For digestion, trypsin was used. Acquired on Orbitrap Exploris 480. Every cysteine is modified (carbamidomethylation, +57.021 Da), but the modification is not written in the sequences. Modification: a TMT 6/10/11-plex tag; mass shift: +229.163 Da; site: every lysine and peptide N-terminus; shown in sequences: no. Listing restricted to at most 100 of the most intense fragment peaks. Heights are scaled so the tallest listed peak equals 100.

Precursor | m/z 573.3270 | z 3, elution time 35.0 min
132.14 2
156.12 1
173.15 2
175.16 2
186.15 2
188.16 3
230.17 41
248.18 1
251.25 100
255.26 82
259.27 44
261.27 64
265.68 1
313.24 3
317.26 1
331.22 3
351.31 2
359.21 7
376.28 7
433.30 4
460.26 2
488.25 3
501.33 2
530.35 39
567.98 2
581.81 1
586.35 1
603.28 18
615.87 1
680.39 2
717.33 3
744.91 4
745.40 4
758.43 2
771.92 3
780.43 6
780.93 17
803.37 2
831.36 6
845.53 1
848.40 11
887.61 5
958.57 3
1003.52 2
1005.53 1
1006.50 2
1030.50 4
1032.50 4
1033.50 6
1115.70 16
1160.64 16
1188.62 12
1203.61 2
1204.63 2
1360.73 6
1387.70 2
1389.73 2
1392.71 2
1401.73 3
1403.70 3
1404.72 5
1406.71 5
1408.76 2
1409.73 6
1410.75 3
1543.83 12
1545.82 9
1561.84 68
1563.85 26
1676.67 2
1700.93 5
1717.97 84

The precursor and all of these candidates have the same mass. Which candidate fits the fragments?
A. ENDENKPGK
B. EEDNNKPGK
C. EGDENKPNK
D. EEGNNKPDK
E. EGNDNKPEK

B. Matches (b and y ions) = 11 for A, 15 for B, 3 for C, 5 for D and 3 for E.

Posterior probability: 0.99
Fragment annotation: tag ion at 230.17, y3++ at 265.68, a1 at 331.22, b1 at 359.21, y1 at 376.28, y2 at 433.30, a2 at 460.26, b2 at 488.25, y5++ at 501.33, y3 at 530.35, b3 at 603.28, y7++ at 615.87, y8++ at 680.39, b4 at 717.33, a5 at 803.37, b5 at 831.36, y4 at 887.61, y6 at 1115.70, a6 at 1160.64, b6 at 1188.62, precursor at 1717.97